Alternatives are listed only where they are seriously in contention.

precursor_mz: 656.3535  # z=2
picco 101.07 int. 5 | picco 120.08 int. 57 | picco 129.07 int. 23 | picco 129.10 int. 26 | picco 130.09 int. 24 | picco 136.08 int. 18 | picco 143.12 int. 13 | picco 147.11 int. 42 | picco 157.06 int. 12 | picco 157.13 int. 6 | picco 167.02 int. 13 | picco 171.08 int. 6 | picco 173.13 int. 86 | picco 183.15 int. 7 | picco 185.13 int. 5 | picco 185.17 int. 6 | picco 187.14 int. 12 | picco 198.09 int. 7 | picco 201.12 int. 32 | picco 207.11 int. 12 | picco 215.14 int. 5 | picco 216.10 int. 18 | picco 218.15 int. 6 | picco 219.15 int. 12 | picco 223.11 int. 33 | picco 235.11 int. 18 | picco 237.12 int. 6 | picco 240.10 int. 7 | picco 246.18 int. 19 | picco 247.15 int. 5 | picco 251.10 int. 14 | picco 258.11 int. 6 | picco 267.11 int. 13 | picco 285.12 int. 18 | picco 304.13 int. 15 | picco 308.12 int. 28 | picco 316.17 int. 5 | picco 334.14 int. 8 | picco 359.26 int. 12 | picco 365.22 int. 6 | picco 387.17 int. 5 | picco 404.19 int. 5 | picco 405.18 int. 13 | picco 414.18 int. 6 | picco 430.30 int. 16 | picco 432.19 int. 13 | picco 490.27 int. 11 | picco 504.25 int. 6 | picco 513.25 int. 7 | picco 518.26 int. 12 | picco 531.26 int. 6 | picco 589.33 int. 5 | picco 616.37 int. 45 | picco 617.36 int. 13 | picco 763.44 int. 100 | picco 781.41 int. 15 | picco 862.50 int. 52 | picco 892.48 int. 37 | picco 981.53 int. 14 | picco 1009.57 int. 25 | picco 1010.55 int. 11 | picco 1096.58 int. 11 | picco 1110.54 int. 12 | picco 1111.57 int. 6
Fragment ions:
- 147.11: y1 +K
- 246.18: y2 +V
- 359.26: y3 +L
- 430.30: y4 +A
- 616.37: y6 +GE
- 763.44: y7 +F
- 862.50: y8 +V
- 1009.57: y9 +F
- 129.07: b2 +AG
- 216.10: b3 +S
- 129.10: y1-H2O
- 130.09: y1-NH3
- 198.09: b3-H2O
- 285.12: b4-H2O
- 432.19: b5-H2O
- 531.26: b6-H2O
- 101.07: a2
- 157.13: internal AL-CO
- 185.13: internal AL
- 207.11: internal SF-CO
- 219.15: internal FV-CO
- 235.11: internal SF
- 240.10: internal GEA-H2O
- 247.15: internal FV
- 258.11: internal GEA
- 405.18: internal FGEA
- 120.08: immonium F
Candidates, best first:
1. AGSSFVFGEALVK	0.99
Modified residues: none
Chemical formula: C61H94N14O18
Theoretical neutral mass: 1310.6871 Da
Intensity explained: 53%
Backbone bonds with an ion: 10 of 12
Neutral mass: 1310.692 Da
Residues the ladder does not order: A1-G2, G8-E9

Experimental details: Taxon: Homo sapiens. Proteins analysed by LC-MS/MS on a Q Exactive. The sample was digested using trypsin. Fragmentation | HCD.